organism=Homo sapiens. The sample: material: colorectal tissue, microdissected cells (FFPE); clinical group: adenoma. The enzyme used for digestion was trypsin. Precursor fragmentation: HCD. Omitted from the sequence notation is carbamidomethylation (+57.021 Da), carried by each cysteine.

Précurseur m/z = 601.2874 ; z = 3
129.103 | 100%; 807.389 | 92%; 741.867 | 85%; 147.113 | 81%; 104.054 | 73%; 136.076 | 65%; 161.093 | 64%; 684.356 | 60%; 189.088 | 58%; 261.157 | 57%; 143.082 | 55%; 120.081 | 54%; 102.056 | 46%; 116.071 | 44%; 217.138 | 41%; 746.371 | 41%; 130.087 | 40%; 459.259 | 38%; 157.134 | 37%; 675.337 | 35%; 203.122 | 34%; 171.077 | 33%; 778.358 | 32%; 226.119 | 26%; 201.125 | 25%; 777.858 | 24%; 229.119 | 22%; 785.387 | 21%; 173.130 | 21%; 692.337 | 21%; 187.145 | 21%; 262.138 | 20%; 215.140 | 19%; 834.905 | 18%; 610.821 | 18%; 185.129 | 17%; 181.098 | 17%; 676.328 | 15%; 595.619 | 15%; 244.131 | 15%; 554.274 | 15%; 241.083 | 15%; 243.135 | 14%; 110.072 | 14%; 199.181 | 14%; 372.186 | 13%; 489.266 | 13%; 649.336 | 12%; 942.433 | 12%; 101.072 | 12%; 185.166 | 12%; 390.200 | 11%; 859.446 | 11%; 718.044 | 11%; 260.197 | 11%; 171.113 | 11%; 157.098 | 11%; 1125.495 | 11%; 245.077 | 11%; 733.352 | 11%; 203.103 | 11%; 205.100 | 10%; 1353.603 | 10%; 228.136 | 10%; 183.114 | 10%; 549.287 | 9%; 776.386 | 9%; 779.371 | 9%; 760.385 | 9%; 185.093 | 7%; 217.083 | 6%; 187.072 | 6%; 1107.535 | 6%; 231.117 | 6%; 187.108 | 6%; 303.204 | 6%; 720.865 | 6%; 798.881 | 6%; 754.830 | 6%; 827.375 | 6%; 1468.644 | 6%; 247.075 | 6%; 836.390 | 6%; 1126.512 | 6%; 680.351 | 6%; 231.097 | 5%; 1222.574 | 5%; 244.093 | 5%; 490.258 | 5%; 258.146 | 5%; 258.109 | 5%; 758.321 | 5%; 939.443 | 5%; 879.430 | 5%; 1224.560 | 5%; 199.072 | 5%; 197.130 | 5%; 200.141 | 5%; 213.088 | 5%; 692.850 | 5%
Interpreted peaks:
* 102.056 = imm. E
* 104.054 = imm. M
* 120.081 = imm. F
* 129.103 = y1-H2O
* 130.087 = y1-NH3
* 147.113 = y1
* 161.093 = a2
* 171.077 = b2-H2O
* 187.072 = int(EG)
* 189.088 = b2
* 201.125 = int(EV-CO)
* 229.119 = int(EV)
* 244.093 = int(EN)
* 244.131 = y2-NH3
* 247.075 = int(MD)
* 261.157 = y2
* 372.186 = y3-H2O
* 390.200 = y3
* 489.266 = y4
* 554.274 = y9²⁺
* 595.619 = parent-NH3³⁺
* 610.821 = y10²⁺
* 675.337 = y6
* 684.356 = y11²⁺
* 733.352 = y12-NH3²⁺
* 741.867 = y12²⁺
* 798.881 = y13-NH3²⁺
* 807.389 = y13²⁺
* 1107.535 = y9
Likeliest peptide: STMDFIRFEGEVENK
Estimated confidence: 0.99
Other possibilities: none
Molecular formula: C78H120N20O27S; Mass error: +2.8 ppm; Bonds covered: 10 of 14; Protein match: A-kinase anchor protein 17A (AKAP17A, Q02040); Protein positions: 72-86; Neutral mass: 1800.840 Da; Order taken from the database: S1-T2, R7-E9, G10-E11